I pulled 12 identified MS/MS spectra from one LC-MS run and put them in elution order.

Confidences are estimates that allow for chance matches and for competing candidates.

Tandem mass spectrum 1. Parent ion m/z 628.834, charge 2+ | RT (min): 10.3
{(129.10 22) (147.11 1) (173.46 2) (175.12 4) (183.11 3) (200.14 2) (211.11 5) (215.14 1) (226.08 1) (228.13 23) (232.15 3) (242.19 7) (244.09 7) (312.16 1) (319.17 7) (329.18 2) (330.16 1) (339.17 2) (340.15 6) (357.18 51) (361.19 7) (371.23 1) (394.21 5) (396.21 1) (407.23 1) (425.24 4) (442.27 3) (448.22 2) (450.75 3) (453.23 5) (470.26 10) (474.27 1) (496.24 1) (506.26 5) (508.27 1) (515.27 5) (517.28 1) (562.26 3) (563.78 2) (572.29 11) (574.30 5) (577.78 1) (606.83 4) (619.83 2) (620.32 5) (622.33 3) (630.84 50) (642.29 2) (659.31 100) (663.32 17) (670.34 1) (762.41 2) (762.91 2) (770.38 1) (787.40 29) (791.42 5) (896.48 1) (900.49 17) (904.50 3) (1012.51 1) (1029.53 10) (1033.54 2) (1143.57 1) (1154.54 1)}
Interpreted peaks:
ion	m/z
y1	175.12
a2	200.14
b2-NH3	211.11
int. NE-H2O	226.08
b2	228.13
int. LK	242.19
int. NE	244.09
y3	319.17
a3	329.18
y6^2	330.16
b3-H2O	339.17
b3-NH3	340.15
b3	357.18
int. ELK	371.23
y7^2	394.21
a4	442.27
y4	448.22
y8^2	450.75
b4-NH3	453.23
b4	470.26
y9-H2O^2	506.26
y9^2	515.27
y5	562.26
y10-NH3^2	563.78
y10^2	572.29
parent-H2O^2	619.83
parent-NH3^2	620.32
y6-NH3	642.29
y6	659.31
y7-NH3	770.38
y7	787.40
y8	900.49
y9-NH3	1012.51
y9	1029.53
y10	1143.57
Best candidate: LNELKPNEGSR
Estimated probability: 0.99
Calculated monoisotopic mass: 1255.6521 Da | Share of listed intensity explained: 70% | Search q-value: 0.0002

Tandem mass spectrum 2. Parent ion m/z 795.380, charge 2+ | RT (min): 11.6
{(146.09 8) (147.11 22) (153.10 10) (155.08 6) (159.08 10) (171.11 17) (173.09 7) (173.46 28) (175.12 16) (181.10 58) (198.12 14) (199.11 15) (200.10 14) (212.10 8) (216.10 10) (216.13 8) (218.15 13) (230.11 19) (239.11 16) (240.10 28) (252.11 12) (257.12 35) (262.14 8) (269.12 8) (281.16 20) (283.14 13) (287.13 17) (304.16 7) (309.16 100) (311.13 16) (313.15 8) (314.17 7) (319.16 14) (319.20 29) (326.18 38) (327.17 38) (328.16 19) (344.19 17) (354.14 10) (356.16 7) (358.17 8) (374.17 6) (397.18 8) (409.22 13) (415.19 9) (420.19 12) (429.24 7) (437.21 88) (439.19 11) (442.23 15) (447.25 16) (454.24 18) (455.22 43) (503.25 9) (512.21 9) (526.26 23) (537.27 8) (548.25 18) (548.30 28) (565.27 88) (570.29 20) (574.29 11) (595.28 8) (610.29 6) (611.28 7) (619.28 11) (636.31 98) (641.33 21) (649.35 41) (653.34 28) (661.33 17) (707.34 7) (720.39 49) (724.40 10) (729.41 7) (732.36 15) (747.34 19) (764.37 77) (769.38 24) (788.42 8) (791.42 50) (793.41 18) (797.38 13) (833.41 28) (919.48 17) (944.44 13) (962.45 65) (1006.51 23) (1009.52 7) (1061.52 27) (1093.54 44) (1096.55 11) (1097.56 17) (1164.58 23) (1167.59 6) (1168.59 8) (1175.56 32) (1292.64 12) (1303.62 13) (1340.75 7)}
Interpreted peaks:
ion	m/z
b2	159.08
y1	175.12
b3-H2O	269.12
b3	287.13
y2	304.16
y7-NH3^2	358.17
b4-H2O	397.18
b4	415.19
y4	503.25
b5-NH3	512.21
y5	574.29
b6-H2O	610.29
b6-NH3	611.28
y6	661.33
y13-H2O^2	707.34
y7	732.36
y8	833.41
y9-H2O	944.44
y9	962.45
y10	1061.52
y11	1175.56
y12	1303.62
Best candidate: SAQQNVETASAAQER
Estimated probability: 0.99
Calculated monoisotopic mass: 1588.7441 Da | Share of listed intensity explained: 16% | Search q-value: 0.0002

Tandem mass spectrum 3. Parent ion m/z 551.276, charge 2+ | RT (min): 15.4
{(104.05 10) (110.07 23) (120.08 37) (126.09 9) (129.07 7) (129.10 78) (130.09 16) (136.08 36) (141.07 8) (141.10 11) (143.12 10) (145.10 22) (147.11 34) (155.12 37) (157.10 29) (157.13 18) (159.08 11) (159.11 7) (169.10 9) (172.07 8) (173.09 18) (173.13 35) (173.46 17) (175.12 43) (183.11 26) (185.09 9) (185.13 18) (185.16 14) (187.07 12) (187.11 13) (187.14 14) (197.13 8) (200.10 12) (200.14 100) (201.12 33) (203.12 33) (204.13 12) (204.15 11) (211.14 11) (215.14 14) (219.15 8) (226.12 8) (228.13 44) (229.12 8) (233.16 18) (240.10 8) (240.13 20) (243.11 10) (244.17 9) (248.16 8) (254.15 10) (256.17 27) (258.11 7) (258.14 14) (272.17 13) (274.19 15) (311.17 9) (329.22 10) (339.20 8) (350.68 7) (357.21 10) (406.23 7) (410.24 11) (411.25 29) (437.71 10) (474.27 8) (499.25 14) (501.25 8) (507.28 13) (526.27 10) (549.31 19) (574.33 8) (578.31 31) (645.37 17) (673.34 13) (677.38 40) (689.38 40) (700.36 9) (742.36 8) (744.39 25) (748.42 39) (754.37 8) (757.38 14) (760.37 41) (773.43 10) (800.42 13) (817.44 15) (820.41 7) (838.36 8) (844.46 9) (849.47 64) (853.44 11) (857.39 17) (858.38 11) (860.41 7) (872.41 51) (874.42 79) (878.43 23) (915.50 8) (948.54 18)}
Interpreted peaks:
ion	m/z
immonium H	110.07
immonium F	120.08
y1	175.12
a2	200.14
b2	228.13
y2	274.19
y3	411.25
y7^2	437.71
y4	526.27
y5	673.34
y6-H2O	742.36
y6	760.37
y7-NH3	857.39
y7	874.42
Best candidate: NLNSFDHVR
Estimated probability: 0.99
Calculated monoisotopic mass: 1100.5363 Da | Share of listed intensity explained: 24% | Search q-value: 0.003

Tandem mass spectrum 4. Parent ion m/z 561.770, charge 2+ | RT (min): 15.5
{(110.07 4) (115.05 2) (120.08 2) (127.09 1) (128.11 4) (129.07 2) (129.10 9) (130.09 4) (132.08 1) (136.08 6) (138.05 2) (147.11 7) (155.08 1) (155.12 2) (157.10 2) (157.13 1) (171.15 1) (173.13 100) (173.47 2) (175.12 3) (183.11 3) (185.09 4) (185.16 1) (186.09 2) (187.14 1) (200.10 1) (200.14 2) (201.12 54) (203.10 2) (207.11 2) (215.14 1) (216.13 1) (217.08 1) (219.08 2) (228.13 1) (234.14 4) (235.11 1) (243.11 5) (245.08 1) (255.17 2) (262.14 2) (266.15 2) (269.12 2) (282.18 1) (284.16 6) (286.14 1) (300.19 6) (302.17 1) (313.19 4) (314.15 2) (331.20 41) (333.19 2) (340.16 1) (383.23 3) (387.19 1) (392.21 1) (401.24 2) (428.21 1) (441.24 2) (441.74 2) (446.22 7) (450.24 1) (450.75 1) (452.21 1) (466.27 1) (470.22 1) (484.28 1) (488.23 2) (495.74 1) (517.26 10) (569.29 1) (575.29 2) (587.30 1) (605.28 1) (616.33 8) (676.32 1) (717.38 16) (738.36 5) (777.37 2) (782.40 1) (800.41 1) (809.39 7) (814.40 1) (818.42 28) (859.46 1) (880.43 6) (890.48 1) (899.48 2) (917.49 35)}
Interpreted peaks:
ion	m/z
b2	115.05
y1-H2O	129.10
y1-NH3	130.09
immonium Y	136.08
y1	147.11
b3	243.11
b4	314.15
y2	333.19
y4	575.29
y5	738.36
y6	809.39
y7	880.43
Best candidate: GGQAAYNQWK
Estimated probability: 0.90
Calculated monoisotopic mass: 1121.5254 Da | Share of listed intensity explained: 12% | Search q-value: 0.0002

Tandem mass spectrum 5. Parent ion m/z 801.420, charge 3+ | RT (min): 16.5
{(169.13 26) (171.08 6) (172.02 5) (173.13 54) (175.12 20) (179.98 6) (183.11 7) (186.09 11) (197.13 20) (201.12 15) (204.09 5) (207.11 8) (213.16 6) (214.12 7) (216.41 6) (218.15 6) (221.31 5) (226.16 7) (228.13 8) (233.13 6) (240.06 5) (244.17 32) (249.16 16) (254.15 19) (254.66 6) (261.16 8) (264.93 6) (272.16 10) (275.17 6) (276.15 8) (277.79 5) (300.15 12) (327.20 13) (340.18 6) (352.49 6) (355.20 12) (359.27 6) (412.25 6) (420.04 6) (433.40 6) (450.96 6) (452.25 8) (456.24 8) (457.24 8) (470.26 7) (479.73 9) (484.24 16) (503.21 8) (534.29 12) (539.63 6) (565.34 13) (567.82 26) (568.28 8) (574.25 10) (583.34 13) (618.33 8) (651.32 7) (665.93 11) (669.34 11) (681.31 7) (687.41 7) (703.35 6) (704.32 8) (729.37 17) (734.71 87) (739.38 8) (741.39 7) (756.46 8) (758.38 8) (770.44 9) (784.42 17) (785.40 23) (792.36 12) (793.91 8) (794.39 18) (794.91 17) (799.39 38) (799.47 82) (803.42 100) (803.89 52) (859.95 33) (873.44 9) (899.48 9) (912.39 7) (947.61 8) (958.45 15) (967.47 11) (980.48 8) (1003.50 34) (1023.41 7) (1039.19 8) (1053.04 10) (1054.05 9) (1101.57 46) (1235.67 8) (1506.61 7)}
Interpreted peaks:
ion	m/z
a2	173.13
b2-H2O	183.11
b2	201.12
y2-H2O	226.16
y2	244.17
y4	412.25
y10^2	534.29
y12^2	618.33
y21^3	734.71
y16^2	859.95
y8	899.48
y19^2	1003.50
y20^2	1053.04
y21^2	1101.57
y12	1235.67
Best candidate: TVPVSAEPEKEPAPAKEETPAPK
Estimated probability: 0.90
Calculated monoisotopic mass: 2401.2377 Da | Share of listed intensity explained: 26% | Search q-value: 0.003

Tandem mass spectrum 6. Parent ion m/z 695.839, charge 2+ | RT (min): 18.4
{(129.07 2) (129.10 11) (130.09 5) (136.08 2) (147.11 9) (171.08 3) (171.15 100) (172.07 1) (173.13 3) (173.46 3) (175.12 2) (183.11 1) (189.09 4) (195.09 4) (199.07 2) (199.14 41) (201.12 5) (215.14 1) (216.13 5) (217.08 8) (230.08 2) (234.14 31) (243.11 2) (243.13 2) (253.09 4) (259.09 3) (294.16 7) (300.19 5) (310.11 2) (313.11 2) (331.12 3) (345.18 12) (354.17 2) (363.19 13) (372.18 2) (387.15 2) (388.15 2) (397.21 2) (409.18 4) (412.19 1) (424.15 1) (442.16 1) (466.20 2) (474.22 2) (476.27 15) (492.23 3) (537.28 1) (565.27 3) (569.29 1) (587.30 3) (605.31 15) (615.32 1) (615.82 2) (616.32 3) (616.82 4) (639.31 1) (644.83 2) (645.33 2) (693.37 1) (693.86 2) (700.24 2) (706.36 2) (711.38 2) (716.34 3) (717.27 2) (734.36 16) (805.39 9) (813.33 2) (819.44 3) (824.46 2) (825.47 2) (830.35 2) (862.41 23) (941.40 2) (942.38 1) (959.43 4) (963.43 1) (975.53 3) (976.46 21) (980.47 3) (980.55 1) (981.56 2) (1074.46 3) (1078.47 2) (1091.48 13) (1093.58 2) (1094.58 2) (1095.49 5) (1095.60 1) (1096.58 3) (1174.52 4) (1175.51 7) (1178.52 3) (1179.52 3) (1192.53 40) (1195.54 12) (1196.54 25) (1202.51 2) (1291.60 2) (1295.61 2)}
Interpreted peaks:
ion	m/z
int. GA	129.07
y1-H2O	129.10
y1-NH3	130.09
y1	147.11
a2	171.15
int. NG	172.07
int. VT-CO	173.13
int. VT-H2O	183.11
int. TD-CO	189.09
int. TD-H2O	199.07
b2	199.14
int. VT	201.12
int. EL-CO	215.14
y2-H2O	216.13
int. TD	217.08
int. DN	230.08
y2	234.14
int. NGA	243.11
int. EL	243.13
int. EE	259.09
b3	300.19
int. TDN-H2O	313.11
int. TDN	331.12
y3-H2O	345.18
int. EEL-H2O	354.17
y3	363.19
int. EEL	372.18
int. GAEE	387.15
int. TDNG	388.15
b4-H2O	397.21
y4	476.27
y5-H2O	587.30
y5	605.31
b7-H2O	639.31
y6-H2O	716.34
y6	734.36
y7	805.39
y8	862.41
y9-NH3	959.43
y9	976.46
y10-NH3	1074.46
y10	1091.48
y11-H2O	1174.52
y11-NH3	1175.51
y11	1192.53
y12	1291.60
Best candidate: VVTDNGAEELESK
Estimated probability: 0.99
Calculated monoisotopic mass: 1389.6624 Da | Share of listed intensity explained: 75% | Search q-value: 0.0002

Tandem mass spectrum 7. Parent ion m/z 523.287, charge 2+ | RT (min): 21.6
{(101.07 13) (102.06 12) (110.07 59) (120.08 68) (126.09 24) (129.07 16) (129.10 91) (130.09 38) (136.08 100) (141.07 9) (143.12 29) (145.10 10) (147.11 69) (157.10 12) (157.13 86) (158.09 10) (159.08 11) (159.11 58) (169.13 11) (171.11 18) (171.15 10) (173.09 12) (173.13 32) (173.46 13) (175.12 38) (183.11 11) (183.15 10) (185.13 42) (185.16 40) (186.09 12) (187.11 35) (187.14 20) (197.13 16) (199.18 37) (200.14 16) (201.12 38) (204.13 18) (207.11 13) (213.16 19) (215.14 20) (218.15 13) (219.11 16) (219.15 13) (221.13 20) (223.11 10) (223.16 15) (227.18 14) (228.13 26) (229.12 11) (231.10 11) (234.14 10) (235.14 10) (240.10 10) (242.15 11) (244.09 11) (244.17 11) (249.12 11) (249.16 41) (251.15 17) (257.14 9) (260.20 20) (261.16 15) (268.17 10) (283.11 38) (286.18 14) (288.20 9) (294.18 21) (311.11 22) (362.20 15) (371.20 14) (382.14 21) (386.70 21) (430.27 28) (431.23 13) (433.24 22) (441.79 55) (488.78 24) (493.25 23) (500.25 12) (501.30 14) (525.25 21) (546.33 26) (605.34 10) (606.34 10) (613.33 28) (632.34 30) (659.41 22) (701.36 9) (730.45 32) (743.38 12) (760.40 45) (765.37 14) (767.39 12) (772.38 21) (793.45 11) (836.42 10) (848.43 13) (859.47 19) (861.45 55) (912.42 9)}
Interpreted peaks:
ion	m/z
immonium E	102.06
immonium H	110.07
immonium F	120.08
y1-H2O	129.10
y1-NH3	130.09
y1	147.11
a2	157.13
b2	185.13
y2	234.14
b3-H2O	268.17
b3	286.18
y3	371.20
y7^2	431.23
b4	433.24
y4	500.25
b5	546.33
y5	613.33
y6-NH3	743.38
y6	760.40
y7	861.45
Best candidate: ALTFLEHSK
Estimated probability: 0.99
Calculated monoisotopic mass: 1044.5604 Da | Share of listed intensity explained: 32% | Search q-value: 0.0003

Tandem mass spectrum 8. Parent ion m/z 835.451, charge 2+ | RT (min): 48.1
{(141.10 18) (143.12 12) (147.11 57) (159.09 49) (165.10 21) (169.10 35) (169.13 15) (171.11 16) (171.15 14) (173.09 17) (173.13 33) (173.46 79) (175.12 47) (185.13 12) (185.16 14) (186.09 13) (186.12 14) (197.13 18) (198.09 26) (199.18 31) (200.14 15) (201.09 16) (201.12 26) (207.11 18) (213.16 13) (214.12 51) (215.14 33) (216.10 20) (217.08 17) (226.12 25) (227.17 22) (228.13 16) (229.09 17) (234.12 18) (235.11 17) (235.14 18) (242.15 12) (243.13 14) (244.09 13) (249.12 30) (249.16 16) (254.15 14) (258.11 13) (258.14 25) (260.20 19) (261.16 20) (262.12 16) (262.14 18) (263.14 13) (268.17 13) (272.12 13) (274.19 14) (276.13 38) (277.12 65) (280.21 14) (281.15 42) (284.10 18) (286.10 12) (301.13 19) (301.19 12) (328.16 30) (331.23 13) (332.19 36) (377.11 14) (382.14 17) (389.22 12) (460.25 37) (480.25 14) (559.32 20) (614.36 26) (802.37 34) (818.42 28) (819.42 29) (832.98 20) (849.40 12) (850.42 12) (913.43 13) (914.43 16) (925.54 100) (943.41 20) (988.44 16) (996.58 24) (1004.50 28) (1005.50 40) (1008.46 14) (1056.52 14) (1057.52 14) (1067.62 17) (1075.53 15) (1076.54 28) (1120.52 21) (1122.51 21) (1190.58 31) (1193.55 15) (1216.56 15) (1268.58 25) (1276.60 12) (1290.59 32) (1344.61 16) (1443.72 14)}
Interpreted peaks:
ion	m/z
y1	175.12
a2	199.18
b2	227.17
y5	614.36
y8	925.54
y9	996.58
y10	1067.62
y13	1443.72
Best candidate: LITC[+57.0215]DAAPTLPLTQR
Estimated probability: 0.90
Calculated monoisotopic mass: 1668.8869 Da | Share of listed intensity explained: 12% | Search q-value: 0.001

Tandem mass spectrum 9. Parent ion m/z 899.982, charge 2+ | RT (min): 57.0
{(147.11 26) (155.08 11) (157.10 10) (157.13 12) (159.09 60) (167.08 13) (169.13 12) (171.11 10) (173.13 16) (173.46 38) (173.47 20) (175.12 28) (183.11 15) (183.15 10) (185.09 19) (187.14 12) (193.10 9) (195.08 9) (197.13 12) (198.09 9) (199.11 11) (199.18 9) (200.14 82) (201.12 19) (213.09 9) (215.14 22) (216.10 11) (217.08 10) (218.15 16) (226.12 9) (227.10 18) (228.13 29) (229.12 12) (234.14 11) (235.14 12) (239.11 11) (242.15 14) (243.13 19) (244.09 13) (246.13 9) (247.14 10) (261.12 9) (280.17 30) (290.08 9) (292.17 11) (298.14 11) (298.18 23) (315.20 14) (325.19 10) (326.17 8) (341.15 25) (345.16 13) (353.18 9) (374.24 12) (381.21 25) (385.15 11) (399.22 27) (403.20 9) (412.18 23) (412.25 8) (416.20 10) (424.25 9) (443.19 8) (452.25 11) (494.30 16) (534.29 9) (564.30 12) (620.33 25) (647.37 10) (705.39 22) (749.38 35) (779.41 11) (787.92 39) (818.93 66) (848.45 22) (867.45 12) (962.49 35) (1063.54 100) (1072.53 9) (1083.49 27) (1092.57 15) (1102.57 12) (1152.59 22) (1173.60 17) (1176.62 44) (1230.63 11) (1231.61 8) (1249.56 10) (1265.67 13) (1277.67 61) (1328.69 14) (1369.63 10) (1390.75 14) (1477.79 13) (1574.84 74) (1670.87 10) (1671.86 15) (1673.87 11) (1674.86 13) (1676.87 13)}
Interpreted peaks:
ion	m/z
y1	147.11
y2	234.14
b2	292.17
b3-H2O	403.20
b4	534.29
y5	564.30
b5	647.37
y8	867.45
y11	1152.59
y12	1265.67
y15	1670.87
y15+i	1671.86
Best candidate: KYEIIGEVFGVTTQSK
Estimated probability: 0.90
Calculated monoisotopic mass: 1797.9513 Da | Share of listed intensity explained: 8% | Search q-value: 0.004

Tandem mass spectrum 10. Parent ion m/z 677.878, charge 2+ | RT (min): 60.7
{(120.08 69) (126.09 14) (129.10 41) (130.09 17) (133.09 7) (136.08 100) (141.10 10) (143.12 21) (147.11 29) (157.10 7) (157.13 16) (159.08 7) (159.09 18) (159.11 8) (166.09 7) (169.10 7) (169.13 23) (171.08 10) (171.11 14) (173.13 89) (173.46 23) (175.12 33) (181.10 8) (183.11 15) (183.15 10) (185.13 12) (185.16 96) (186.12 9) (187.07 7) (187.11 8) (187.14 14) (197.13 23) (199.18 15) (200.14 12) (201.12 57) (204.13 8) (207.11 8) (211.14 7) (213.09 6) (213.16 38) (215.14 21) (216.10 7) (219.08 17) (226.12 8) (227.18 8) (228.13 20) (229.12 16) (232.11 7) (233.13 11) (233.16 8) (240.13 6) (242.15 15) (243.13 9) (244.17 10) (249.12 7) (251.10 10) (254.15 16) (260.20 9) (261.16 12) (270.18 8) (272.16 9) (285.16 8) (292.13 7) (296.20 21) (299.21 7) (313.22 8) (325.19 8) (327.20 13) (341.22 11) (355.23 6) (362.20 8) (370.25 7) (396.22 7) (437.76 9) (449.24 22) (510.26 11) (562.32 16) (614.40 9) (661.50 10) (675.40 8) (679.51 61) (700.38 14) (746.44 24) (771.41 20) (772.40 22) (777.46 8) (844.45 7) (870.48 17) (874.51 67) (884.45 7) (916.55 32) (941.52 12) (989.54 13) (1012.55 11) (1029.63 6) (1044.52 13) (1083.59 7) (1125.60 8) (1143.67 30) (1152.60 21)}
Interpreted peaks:
ion	m/z
b2	159.08
immonium W	159.09
y1	175.12
a3	244.17
b3-H2O	254.15
b3	272.16
b4-H2O	325.19
b5-H2O	396.22
y5	700.38
y6	771.41
y7	870.48
y8	941.52
y9	1012.55
y10	1083.59
Best candidate: ASIAAAVAPLEWR
Estimated probability: 0.90
Calculated monoisotopic mass: 1353.7405 Da | Share of listed intensity explained: 11% | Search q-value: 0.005

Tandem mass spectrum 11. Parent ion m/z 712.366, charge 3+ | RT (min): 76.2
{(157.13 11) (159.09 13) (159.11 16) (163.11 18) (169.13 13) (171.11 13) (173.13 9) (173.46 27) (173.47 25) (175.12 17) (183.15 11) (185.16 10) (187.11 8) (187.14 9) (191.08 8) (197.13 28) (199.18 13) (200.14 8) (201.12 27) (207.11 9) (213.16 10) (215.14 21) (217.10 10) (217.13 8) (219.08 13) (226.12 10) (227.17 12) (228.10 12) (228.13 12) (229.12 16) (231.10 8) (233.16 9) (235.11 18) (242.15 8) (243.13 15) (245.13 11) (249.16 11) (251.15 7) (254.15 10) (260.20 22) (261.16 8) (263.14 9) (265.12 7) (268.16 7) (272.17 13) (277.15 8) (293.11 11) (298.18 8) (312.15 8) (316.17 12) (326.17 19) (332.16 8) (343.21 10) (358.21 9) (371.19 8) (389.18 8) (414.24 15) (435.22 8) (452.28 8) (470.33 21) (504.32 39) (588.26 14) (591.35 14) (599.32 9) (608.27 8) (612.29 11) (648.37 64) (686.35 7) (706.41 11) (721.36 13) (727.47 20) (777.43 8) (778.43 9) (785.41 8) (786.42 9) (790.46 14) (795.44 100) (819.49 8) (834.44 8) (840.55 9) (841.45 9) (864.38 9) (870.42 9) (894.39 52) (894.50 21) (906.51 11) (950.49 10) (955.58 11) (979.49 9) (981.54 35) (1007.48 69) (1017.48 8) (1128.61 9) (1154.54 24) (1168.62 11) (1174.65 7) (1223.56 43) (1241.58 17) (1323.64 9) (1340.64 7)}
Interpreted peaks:
ion	m/z
b2	171.11
y2	260.20
int. SPF	332.16
int. PFL	358.21
int. FGSP	389.18
y4	504.32
y5	591.35
b12-H2O^2	612.29
y6	648.37
y7-H2O	777.43
y7	795.44
b9	894.39
y8	894.50
a10	979.49
y9	981.54
b10	1007.48
y10	1128.61
b11	1154.54
b12-H2O	1223.56
b12	1241.58
b13	1340.64
Best candidate: AVIGDHGDEIFSVFGSPFLK
Estimated probability: 0.99
Calculated monoisotopic mass: 2134.0735 Da | Share of listed intensity explained: 39% | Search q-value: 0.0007

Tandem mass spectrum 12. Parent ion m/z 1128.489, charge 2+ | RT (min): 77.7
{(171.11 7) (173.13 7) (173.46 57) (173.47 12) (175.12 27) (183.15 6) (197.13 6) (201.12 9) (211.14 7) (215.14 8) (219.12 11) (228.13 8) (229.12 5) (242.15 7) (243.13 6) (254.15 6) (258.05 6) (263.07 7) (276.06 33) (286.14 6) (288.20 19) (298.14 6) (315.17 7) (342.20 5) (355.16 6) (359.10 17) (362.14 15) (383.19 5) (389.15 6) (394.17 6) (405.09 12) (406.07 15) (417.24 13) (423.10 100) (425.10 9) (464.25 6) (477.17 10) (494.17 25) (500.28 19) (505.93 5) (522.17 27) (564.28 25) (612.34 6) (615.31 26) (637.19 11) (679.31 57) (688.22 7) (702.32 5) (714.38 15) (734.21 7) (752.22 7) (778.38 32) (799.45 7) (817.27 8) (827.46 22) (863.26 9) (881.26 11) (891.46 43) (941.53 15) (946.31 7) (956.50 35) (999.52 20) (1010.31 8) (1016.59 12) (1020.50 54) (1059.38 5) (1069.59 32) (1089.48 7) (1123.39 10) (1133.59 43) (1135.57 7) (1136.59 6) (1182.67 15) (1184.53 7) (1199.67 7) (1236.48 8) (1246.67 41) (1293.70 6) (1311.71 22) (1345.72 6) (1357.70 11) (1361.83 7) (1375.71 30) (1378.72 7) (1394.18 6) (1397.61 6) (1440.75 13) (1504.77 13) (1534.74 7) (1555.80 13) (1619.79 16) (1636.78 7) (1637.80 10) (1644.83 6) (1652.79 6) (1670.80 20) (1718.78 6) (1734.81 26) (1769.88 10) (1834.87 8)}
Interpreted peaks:
ion	m/z
y1	175.12
int. EL-CO	215.14
int. EL	243.13
b2-H2O	258.05
int. DM[+15.9949]	263.07
b2	276.06
y2	288.20
int. ELV	342.20
b3-CH4SO	359.10
int. DM[+15.9949]V	362.14
b3-H2O	405.09
y3	417.24
b3	423.10
int. DM[+15.9949]VD	477.17
a4	494.17
y4-CH4SO	500.28
b4	522.17
y4	564.28
y5-CH4SO	615.31
b5	637.19
y5	679.31
b6-CH4SO	688.22
y6-CH4SO	714.38
b6-H2O	734.21
b6	752.22
y6	778.38
b7-CH4SO	817.27
y7-CH4SO	827.46
b7-H2O	863.26
b7	881.26
y7	891.46
b8-CH4SO	946.31
y8-CH4SO	956.50
b8	1010.31
y8	1020.50
y9-CH4SO	1069.59
b9	1123.39
y9	1133.59
y10-CH4SO	1182.67
b10	1236.48
y10	1246.67
y11-CH4SO	1311.71
y11-H2O	1357.70
y11	1375.71
y12-CH4SO	1440.75
y13	1619.79
y14-CH4SO	1670.80
y14	1734.81
y15-CH4SO	1769.88
Best candidate: C[+57.0215]DM[+15.9949]VDDEELLELVDM[+15.9949]EIR
Estimated probability: 0.99
Calculated monoisotopic mass: 2254.9644 Da | Share of listed intensity explained: 70% | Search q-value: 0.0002

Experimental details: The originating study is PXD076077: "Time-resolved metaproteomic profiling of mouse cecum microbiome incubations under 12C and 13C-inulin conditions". Cecal microbial cells incubated anaerobically at 37 °C in 10-fold diluted Gifu medium with 4 g/l inulin or U-13C-inulin; proteins trypsin-digested; label-free DDA LC-MS/MS on Orbitrap Fusion. Digestion: trypsin. The instrument in this experiment was Orbitrap Fusion; ions were fragmented by HCD.